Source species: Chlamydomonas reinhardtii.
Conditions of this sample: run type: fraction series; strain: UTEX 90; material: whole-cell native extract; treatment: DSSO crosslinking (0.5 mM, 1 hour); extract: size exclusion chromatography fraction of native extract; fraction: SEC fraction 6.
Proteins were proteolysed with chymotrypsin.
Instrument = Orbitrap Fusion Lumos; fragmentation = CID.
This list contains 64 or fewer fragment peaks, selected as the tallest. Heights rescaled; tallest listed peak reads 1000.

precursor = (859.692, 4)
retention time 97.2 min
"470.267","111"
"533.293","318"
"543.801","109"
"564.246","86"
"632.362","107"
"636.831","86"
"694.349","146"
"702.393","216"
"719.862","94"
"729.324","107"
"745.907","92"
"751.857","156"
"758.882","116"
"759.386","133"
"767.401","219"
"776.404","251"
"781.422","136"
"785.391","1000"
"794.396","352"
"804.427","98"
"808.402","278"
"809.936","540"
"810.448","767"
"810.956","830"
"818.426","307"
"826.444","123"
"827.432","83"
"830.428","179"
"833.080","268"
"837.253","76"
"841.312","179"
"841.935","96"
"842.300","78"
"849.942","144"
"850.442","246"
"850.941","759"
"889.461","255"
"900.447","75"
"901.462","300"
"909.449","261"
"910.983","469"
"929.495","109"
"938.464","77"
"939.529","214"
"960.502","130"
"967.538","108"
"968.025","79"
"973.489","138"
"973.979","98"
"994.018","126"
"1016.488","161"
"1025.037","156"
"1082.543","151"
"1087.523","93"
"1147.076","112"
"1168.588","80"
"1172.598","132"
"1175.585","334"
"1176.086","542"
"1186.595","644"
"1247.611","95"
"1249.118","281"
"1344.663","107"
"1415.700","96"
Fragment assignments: 1176.086 = y22++ isotope | 809.936 = y15++ | 910.983 = y17++ | 1175.585 = y22++ | 1249.118 = y23++ | 808.402 = b15++ | 833.080 = y23+++ | 909.449 = b17++ | 702.393 = y12++ | 939.529 = b9 | 751.857 = b14++ | 1025.037 = y19++ | 1082.543 = y20++ | 694.349 = b13++ | 973.489 = b19++ | 781.422 = y14++ | 826.444 = b8 | 1147.076 = y21++ | 470.267 = b9++ | 543.801 = b10++ | 967.538 = y18++ | 745.907 = y13++ | 636.831 = b12++ | 900.447 = b17-H2O++
Likeliest peptide: GGRIAEELIFGEDDITTGASGDFQQVTRIARL 90%
Elemental formula: C148H239N43O51
Bond coverage: 12 of 31
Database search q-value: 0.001
Taxon: Chlamydomonas reinhardtii
Neutral mass: 3434.739 Da
Stretches of unproven order: G1-L8, G21-L32